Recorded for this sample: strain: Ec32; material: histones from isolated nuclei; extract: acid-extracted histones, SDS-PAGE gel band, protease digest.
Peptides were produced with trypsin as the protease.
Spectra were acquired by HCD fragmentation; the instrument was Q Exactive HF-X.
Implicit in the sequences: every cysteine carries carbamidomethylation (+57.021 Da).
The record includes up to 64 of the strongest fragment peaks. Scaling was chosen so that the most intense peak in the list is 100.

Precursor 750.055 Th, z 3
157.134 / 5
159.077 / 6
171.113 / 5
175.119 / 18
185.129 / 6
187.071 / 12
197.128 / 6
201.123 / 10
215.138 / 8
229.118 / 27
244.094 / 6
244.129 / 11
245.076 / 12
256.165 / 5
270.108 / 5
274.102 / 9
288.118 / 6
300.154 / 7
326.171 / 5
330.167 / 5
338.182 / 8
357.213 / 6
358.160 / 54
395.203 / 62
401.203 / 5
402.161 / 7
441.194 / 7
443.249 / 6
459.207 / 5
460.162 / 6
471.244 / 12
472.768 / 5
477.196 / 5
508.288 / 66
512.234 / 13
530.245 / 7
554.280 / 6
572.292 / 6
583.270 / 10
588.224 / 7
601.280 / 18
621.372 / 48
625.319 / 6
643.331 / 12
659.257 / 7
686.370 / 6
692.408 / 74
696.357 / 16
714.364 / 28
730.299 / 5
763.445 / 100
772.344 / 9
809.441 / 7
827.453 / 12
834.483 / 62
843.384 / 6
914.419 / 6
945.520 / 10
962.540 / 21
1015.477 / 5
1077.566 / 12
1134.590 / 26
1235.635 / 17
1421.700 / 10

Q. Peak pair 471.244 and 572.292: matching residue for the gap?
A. Between the peaks lies a gap of 101.048, matching threonine (T), for which the residue mass is 101.048.

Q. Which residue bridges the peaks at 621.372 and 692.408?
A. Gap 71.036: alanine (A), residue mass 71.037.

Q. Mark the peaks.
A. int AL-CO = 157.134 | int TG = 159.077 | int LG = 171.113 | y1 = 175.119 | int AL = 185.129 | int GE = 187.071 | int IT-H2O = 197.128 | a2 = 201.123 | int IT = 215.138 | b2 = 229.118 | int DQ = 244.094 | int TAA = 244.129 | int DE = 245.076 | int AAL = 256.165 | int GET-H2O = 270.108 | int TGD = 274.102 | int GET = 288.118 | int LGE = 300.154 | a3 = 330.167 | y2 = 338.182 | int ITAA = 357.213 | b3 = 358.160 | y3 = 395.203 | int LGET = 401.203 | int TGDQ = 402.161 | a4 = 443.249 | int DEIT = 459.207 | b4 = 471.244 | y4 = 508.288 | b5-H2O = 554.280 | b5 = 572.292 | y5 = 621.372 | b6-H2O = 625.319 | b6 = 643.331 | a7 = 686.370 | y6 = 692.408 | b7-H2O = 696.357 | b7 = 714.364 | y7 = 763.445 | b8-H2O = 809.441 | b8 = 827.453 | y8 = 834.483 | y9-NH3 = 945.520 | y9 = 962.540 | y10 = 1077.566 | y11 = 1134.590 | y12 = 1235.635 | y14 = 1421.700

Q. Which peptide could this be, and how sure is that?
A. {"LDEITAALGETGDQAAAILGYR": 0.99}

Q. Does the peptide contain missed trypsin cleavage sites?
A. None were missed.

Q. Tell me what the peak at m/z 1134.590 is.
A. It is y11 at m/z 1134.590: the last 11 residues (GDQAAAILGYR), charge 1+.